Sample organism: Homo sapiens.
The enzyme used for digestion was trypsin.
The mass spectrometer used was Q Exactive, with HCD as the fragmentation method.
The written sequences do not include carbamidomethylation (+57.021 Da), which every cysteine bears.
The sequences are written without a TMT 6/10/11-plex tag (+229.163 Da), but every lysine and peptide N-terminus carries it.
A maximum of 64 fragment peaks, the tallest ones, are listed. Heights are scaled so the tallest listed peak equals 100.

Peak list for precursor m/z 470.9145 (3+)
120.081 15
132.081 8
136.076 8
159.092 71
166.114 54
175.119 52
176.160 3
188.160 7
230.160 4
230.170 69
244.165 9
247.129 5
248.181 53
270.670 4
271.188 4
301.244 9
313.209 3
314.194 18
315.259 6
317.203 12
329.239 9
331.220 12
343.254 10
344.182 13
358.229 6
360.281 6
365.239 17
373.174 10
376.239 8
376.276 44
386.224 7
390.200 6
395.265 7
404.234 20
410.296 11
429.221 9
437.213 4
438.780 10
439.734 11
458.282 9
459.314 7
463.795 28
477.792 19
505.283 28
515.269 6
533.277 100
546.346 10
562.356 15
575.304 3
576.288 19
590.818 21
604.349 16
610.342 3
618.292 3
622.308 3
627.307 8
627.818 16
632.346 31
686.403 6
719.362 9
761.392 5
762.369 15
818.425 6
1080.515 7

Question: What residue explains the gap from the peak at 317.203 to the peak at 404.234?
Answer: The two peaks differ by 87.031; this matches serine (S), residue mass 87.032.

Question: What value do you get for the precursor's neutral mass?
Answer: A neutral mass of 1409.722 Da follows from (m/z − 1.00728) × 3.

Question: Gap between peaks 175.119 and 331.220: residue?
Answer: The residue mass of arginine (R) is 156.101, which matches the gap of 156.101.

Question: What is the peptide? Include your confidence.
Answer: SSEVWFDRR - 0.99

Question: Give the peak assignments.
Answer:
m/z 120.081: Imm-F
m/z 159.092: Imm-W
m/z 166.114: y2^2
m/z 175.119: y1
m/z 230.170: cleaved tag
m/z 313.209: y2-18
m/z 314.194: y2-17
m/z 317.203: b1
m/z 331.220: y2
m/z 376.239: a2
m/z 386.224: b2-18
m/z 390.200: y5^2
m/z 404.234: b2
m/z 429.221: y3-17
m/z 439.734: y6^2
m/z 505.283: a3
m/z 515.269: b3-18
m/z 533.277: b3
m/z 575.304: y4-18
m/z 576.288: y4-17
m/z 604.349: a4
m/z 632.346: b4
m/z 761.392: y5-18
m/z 762.369: y5-17
m/z 818.425: b5
m/z 1080.515: b7